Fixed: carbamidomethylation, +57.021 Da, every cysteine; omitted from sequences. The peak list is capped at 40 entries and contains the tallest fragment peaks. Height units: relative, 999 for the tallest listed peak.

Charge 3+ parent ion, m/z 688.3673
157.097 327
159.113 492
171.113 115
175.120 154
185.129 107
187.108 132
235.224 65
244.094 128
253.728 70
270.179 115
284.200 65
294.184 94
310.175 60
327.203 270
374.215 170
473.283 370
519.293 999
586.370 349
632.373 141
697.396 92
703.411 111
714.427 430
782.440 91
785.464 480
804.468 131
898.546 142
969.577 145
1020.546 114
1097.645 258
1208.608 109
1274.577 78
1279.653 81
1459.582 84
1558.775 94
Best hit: SVFSSSQELGAALAQLVAQR with an M+1 precursor
Confidence: 85%
Not ruled out: another sequence or form (prob. 15%)
Modified residues: none; Molecular formula: C89H148N26O30; Calculated monoisotopic mass: 2061.0855 Da; Backbone bonds with an ion: 10 of 19; Source protein: 6-phosphogluconolactonase (PGLS, O95336); Position in protein: 10-29; Taxon: Homo sapiens; Order taken from the database: S1-V2, F3-L9, G10-A11, A18-Q19
Labelled peaks: 175.12 y1, 374.22 y3, 473.28 y4, 586.37 y5, 714.43 y6, 785.46 y7, 898.55 y8, 969.58 y9, 1097.65 y11, 187.11 b2, 697.40 y6-NH3, 159.11 a2, 171.11 LG internal, 185.13 AL internal, 327.20 AALA internal

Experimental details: The analysed material came from Homo sapiens. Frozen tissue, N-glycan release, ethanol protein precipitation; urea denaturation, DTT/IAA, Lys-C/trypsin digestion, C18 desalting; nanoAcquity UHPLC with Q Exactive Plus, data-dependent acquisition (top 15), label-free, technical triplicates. Conditions of this sample: material: lung tissue; clinical group: lung adenocarcinoma tumor; method: nanoLC-MS/MS, Q Exactive Plus, data-dependent, label-free. The data were collected using HCD fragmentation.